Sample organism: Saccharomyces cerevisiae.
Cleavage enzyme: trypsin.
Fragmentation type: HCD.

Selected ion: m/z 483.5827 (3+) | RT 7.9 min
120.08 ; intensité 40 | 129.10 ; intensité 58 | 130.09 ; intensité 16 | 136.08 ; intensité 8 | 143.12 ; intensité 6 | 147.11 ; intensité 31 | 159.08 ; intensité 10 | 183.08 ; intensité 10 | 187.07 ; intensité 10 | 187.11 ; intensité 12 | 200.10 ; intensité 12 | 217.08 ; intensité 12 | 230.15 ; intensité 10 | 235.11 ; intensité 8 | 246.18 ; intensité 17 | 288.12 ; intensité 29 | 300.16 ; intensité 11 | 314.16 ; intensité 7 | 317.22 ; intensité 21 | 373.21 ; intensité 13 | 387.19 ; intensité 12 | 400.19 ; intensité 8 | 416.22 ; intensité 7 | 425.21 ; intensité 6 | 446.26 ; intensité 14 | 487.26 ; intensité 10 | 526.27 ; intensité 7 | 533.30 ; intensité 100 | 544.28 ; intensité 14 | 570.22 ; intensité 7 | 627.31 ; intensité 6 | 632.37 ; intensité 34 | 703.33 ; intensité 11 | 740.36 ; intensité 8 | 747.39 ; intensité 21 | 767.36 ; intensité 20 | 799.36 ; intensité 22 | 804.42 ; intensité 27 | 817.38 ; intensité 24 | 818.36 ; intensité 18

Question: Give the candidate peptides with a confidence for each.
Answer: TKGEAGTGDVSEAVK
Match probability: 0.99
Also possible: none

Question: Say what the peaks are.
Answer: 147.11 y1 +K | 246.18 y2 +V | 317.22 y3 +A | 446.26 y4 +E | 533.30 y5 +S | 632.37 y6 +V | 747.39 y7 +D | 804.42 y8 +G | 230.15 b2 +TK | 416.22 b4 +GE | 487.26 b5 +A | 544.28 b6 +G | 817.38 b9 +TGD | 129.10 y1-H2O | 130.09 y1-NH3 | 526.27 b6-H2O | 627.31 b7-H2O | 314.16 b7-H2O++ | 799.36 b9-H2O | 400.19 b9-H2O++ | 159.08 int. GT | 187.07 int. GE | 187.11 int. VS | 217.08 int. SE | 288.12 int. SEA | 387.19 int. VSEA

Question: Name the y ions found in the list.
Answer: y1, y2, y3, y4, y5, y6, y7 and y8.

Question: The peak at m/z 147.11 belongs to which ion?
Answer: m/z 147.11: y1, the last residue (K), charge 1+.